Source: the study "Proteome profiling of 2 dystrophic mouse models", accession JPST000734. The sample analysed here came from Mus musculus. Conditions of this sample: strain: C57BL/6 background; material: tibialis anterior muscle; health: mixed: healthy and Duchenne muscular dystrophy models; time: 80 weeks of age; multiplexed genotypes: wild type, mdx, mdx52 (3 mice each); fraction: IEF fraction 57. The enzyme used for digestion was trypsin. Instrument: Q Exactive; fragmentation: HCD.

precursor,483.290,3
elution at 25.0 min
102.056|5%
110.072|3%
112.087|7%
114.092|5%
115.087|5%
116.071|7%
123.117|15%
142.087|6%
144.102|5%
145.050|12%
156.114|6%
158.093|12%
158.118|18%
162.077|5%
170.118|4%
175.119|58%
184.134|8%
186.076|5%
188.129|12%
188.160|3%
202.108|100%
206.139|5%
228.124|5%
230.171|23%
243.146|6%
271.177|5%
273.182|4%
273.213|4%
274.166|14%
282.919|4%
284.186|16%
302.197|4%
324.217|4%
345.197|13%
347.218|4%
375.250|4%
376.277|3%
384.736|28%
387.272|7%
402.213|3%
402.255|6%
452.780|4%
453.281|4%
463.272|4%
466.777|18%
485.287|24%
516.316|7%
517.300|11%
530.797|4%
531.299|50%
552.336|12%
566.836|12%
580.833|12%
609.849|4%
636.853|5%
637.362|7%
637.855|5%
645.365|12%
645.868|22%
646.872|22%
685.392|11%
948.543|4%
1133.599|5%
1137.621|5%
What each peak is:
102.056: immonium E
112.087: immonium R-NH3
158.093: y(1)-NH3
175.119: y(1)
230.171: tag ion
271.177: y(2)-NH3
345.197: b(1)
387.272: y(3)
402.255: b(3) 2+
466.777: b(4) 2+
516.316: y(4)
531.299: b(5) 2+
552.336: y(7) 2+
580.833: b(6) 2+
Possible sequences:
1) [TMT6plex]-DTK[TMT6plex]EEVLR (confidence 0.99)
PTMs: a TMT 6/10/11-plex tag on the N-terminus and a TMT 6/10/11-plex tag on K3 | Matched intensity: 32% | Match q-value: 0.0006 | Residues the ladder does not order: T2-K3